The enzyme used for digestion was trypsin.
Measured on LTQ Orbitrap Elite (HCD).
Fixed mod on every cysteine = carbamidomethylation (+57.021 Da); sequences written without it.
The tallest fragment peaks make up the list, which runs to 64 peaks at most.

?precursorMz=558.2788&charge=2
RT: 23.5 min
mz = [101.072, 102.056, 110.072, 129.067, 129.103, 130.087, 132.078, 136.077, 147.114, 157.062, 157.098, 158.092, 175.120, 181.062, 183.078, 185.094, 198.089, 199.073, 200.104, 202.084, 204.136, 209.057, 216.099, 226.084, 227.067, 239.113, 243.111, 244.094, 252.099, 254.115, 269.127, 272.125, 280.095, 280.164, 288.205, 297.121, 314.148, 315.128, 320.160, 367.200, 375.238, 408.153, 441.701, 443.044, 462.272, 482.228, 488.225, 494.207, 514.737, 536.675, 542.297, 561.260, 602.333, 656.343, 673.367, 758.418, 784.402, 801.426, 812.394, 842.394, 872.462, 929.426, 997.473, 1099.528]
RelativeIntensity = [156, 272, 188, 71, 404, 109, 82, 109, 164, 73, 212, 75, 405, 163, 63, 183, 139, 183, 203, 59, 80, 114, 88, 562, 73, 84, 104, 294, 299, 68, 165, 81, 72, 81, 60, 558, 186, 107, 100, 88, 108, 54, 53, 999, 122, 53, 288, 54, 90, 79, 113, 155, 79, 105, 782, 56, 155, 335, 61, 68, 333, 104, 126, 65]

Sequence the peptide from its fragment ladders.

The 2+ precursor ion, m/z 558.2788, has neutral mass 1114.543 Da.

From the C-terminus, the y series, with water plus one proton (19.018) as its origin:
y1 175.120: +156.102 = R
y2 288.205: +113.085 = L/I
y3 375.238: +87.033 = S
y4 462.272: +87.034 = S
y6 673.367: +211.095 = possibly N + P (order not shown)
y7 801.426: +128.059 = Q
y8 872.462: +71.036 = A
MH+ exceeds the last y ion by 243.09, corresponding to possibly D + Q, or E + N, or G + W (order not shown)

b series, reading in from the N-terminus, initial value a proton (1.007):
b2 244.094: +243.087 = possibly D + Q, or E + N, or G + W (order not shown)
b3 315.128: +71.034 = A

That gives [gap 243.087]AQ[gap 211.095]SSLR; these steps do not settle the rest. I and L are not distinguished.

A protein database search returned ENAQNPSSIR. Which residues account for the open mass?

243.087: EN, 243.086 by calculation
211.095: NP, 211.096 by calculation
Whole peptide: calculated 1114.537 Da, measured 1114.543.

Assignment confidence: 99%
Fragment annotation:
- y6+, 673.367
- b2-H2O+, 226.084
- b3-H2O+, 297.121
- y1+, 175.120
- y7+, 801.426
- y8+, 872.462
- b2+, 244.094
- a1+, 102.056
- internal PS-CO, 157.098
- internal AQ, 200.104
- internal NAQ, 314.148
- internal PS, 185.094
- immonium Q, 101.072
- y7-NH3+, 784.402
- y4+, 462.272
- y5-NH3+, 542.297
- y3+, 375.238
- b3+, 315.128
- y6-NH3+, 656.343
- internal QN, 243.111
- a2+, 216.099
- internal PSS, 272.125
- y5++, 280.164
- y1-NH3+, 158.092
- b2-NH3+, 227.067
- internal PSS-H2O, 254.115
- y2+, 288.205